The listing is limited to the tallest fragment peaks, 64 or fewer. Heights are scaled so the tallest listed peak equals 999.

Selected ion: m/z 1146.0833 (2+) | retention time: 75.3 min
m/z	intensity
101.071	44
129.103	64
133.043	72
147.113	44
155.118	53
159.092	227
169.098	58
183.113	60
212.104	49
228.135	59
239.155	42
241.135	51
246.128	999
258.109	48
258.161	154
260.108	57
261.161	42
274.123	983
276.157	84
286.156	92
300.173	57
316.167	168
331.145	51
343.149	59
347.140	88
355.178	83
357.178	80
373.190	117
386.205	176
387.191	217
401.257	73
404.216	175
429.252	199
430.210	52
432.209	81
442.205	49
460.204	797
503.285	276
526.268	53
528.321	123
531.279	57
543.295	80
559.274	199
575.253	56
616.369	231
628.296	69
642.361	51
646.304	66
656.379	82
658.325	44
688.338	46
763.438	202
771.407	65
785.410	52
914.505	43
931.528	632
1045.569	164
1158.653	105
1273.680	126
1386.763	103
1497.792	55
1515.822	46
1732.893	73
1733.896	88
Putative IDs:
- C[Carbamidomethyl]IWVSMQLDLNPAFLVQEK - 99%
Calculated monoisotopic mass: 2290.1490 Da; Share of listed intensity explained: 90%; Backbone bonds with an ion: 15 of 18; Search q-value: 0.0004; Species: Zalophus californianus; Neutral mass: 2290.152 Da; Order not shown by the fragments: C1-I2, M6-Q7, P12-A13
Fragment matches: {"Q immonium": 101.071, "y(1)-H2O": 129.103, "a(1)": 133.043, "y(1)": 147.113, "W immonium": 159.092, "internal PA": 169.098, "internal NP": 212.104, "internal LN": 228.135, "a(2)": 246.128, "internal QE": 258.109, "internal WV-CO": 258.161, "internal MQ": 260.108, "internal FL": 261.161, "b(2)": 274.123, "y(2)": 276.157, "internal WV": 286.156, "internal IW": 300.173, "internal PAF": 316.167, "internal SMQ": 347.140, "internal WVS-H2O": 355.178, "internal QLD": 357.178, "internal WVS": 373.190, "y(3)-H2O": 386.205, "y(3)-NH3": 387.191, "y(3)": 404.216, "internal PAFL": 429.252, "internal NPAF": 430.210, "a(3)": 432.209, "b(3)": 460.204, "y(4)": 503.285, "internal PAFLV": 528.321, "a(4)": 531.279, "b(4)": 559.274, "y(5)": 616.369, "b(5)-H2O": 628.296, "b(5)": 646.304, "internal PAFLVQ": 656.379, "y(6)": 763.438, "y(8)-NH3": 914.505, "y(8)": 931.528, "y(9)": 1045.569, "y(10)": 1158.653, "y(11)": 1273.680, "y(12)": 1386.763, "y(13)-NH3": 1497.792, "y(15)": 1732.893, "y(15) M+1": 1733.896}

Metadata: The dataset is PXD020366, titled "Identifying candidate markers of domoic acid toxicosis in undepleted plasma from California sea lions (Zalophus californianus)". Taxon: Zalophus californianus. Sample details: material: plasma, undepleted. The peptides result from digestion with trypsin. Instrument used: Orbitrap Fusion Lumos.